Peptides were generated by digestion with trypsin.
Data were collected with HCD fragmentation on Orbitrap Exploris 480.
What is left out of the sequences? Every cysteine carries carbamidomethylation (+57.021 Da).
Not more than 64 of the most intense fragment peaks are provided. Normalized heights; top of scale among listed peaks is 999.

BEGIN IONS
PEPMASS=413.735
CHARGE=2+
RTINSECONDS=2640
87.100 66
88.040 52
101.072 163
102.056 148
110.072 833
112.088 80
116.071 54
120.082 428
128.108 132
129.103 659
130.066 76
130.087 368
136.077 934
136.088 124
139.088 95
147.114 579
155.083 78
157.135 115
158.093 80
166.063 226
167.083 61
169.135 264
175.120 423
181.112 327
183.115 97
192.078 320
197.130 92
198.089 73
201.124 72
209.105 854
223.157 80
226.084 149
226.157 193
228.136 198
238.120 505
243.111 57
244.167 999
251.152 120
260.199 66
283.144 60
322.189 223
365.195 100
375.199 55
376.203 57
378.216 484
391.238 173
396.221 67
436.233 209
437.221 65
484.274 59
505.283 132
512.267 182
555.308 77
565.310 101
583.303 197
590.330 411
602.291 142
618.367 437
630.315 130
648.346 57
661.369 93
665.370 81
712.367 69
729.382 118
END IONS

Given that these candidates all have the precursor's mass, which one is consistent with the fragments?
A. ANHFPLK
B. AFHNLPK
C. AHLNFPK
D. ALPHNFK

Chosen: C (AHLNFPK). The b and y ion matches total 3 for A, 4 for B, 10 for C and 2 for D.

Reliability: very high
Assigned peaks:
mz,ion
147.114,y(1)
244.167,y(2)
391.238,y(3)
505.283,y(4)
618.367,y(5)
378.216,y(6)++
209.105,b(2)
322.189,b(3)
436.233,b(4)
583.303,b(5)
129.103,y(1)-H2O
130.087,y(1)-NH3
226.157,y(2)-H2O
181.112,a(2)
555.308,a(5)
223.157,internal-HL-CO
228.136,internal-LN
251.152,internal-HL
365.195,internal-HLN
512.267,internal-HLNF
110.072,imm(H)
120.082,imm(F)